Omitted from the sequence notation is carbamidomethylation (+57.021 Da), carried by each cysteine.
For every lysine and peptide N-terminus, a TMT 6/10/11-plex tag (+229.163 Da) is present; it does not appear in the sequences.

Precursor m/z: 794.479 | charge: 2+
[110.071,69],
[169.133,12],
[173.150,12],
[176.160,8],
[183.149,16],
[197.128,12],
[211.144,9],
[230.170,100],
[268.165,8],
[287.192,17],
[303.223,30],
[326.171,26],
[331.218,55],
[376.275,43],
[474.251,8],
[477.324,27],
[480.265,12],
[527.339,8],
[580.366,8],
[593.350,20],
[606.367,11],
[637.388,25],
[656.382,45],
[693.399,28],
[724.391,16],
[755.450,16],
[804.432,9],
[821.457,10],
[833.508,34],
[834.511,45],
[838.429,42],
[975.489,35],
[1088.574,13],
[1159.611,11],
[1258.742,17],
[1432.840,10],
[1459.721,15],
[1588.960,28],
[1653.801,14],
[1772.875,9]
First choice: TPVEVPVGGFK (99%)
Modifications: only the fixed ones
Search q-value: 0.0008
Protein: Plectin (PLEC, Q15149)
Location: 3374-3384
Protein's organism: Homo sapiens
Measured neutral mass: 1586.943 Da
Peak annotations: 230.170 is cleaved tag; 303.223 is a1; 326.171 is int. PVE; 331.218 is b1; 376.275 is y1; 527.339 is b3; 580.366 is y3; 637.388 is y4; 656.382 is b4; 755.450 is b5; 833.508 is y6

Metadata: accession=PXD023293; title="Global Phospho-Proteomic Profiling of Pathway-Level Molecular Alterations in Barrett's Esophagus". The material is from Homo sapiens. Conditions of this sample: material: esophageal biopsy; multiplexed: Barrett's esophagus, paired adjacent normal and non-Barrett's control biopsies. Digestion: trypsin. MS used: Q Exactive HF-X. These are deconvoluted peaks, so an ion of higher charge, the precursor included, can appear at its 1+ m/z.